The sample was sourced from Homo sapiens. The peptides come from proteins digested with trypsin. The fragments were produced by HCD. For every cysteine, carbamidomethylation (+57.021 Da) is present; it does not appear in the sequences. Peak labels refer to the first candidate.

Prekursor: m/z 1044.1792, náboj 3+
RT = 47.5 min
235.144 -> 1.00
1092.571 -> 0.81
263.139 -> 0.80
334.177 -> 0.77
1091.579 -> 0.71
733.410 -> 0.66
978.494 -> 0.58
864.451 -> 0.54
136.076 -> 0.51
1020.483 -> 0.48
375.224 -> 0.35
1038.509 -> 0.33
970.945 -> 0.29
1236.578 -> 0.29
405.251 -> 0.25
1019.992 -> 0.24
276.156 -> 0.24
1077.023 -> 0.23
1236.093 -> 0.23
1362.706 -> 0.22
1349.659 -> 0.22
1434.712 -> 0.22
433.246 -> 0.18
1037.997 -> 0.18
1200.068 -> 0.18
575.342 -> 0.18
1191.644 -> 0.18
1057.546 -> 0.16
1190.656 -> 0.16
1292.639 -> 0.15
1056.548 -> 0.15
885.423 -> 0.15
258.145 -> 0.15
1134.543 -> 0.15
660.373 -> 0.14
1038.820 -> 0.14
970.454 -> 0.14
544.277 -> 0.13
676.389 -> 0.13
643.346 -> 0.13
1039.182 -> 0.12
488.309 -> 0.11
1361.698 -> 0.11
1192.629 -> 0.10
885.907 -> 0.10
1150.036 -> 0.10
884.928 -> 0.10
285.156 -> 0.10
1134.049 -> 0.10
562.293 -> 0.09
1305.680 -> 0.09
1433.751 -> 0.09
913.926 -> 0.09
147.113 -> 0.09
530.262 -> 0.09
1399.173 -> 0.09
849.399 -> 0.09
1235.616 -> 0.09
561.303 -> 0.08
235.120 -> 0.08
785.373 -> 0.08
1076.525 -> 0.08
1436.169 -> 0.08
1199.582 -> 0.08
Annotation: 235.14 (a2); 263.14 (b2); 334.18 (b3); 1091.58 (y10); 733.41 (y7); 978.49 (y9); 864.45 (y8); 136.08 (imm Y); 1020.48 (b19^2); 375.22 (y3); 1038.51 (p-NH3^3); 970.95 (b18^2); 405.25 (a4); 276.16 (y2); 1077.02 (b20^2); 1236.09 (y23^2); 1362.71 (y13); 1349.66 (y25^2); 1434.71 (y27^2); 433.25 (b4); 1038.00 (y19^2); 575.34 (y5); 1057.55 (b10+i); 1190.66 (y11); 1292.64 (y24^2); 1056.55 (b10); 885.42 (b16^2+i); 258.15 (y2-H2O); 1134.54 (b21^2+i); 660.37 (b6); 676.39 (y6); 643.35 (b6-NH3); 488.31 (y4); 1150.04 (y21^2); 884.93 (b16^2); 285.16 (int. AVN); 1134.05 (b21^2); 1305.68 (y12); 1433.75 (y14); 147.11 (y1); 530.26 (b5-NH3); 1399.17 (y26^2); 849.40 (b15^2); 235.12 (int. HP)
Ranking:
1. YVAVNLATSHPHYDEAGN[Deamidated]VLNMGTSIVEK, 0.99
Calculated monoisotopic mass: 3129.5077 Da; Precursor mass error: +2.6 ppm; Bond coverage: 21 of 28; Observed mass: 3129.516 Da; Order not fixed by the main ion series: Y1-V2, A7-T8, S9-H10, P11-E15